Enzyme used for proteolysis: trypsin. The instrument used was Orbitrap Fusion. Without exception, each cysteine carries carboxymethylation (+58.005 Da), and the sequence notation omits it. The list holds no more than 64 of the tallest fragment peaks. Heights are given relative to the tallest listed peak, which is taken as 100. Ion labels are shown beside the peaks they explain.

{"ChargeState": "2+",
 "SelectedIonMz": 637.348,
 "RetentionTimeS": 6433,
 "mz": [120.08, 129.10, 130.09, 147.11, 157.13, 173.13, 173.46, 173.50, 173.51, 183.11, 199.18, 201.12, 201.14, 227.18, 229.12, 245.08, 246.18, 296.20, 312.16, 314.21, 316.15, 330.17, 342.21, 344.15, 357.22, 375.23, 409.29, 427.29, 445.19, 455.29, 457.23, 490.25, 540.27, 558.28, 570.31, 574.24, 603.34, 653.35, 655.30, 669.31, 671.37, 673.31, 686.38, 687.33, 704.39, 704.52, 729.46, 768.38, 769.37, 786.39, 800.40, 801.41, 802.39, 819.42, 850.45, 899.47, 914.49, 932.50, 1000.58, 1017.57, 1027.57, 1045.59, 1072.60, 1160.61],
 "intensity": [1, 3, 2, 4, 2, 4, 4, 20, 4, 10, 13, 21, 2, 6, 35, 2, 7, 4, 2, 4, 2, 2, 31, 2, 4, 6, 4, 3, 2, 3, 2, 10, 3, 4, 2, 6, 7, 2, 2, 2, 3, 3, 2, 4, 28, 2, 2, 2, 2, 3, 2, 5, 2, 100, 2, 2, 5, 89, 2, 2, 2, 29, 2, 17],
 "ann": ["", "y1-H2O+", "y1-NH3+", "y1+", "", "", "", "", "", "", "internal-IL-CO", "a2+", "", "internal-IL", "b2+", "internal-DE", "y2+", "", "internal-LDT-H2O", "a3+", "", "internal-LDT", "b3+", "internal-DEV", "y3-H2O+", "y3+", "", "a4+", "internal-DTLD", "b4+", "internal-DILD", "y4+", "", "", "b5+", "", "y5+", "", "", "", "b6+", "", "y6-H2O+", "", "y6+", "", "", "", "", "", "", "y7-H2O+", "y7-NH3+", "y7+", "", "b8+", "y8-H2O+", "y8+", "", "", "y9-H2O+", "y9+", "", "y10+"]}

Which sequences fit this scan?
LDILDTLDEVK, almost certain

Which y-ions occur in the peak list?
y1, y2, y3, y4, y5, y6, y7, y8, y9 and y10.

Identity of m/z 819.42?
Peak at m/z 819.42, assigned y7+: the last 7 residues (DTLDEVK), charge 1+.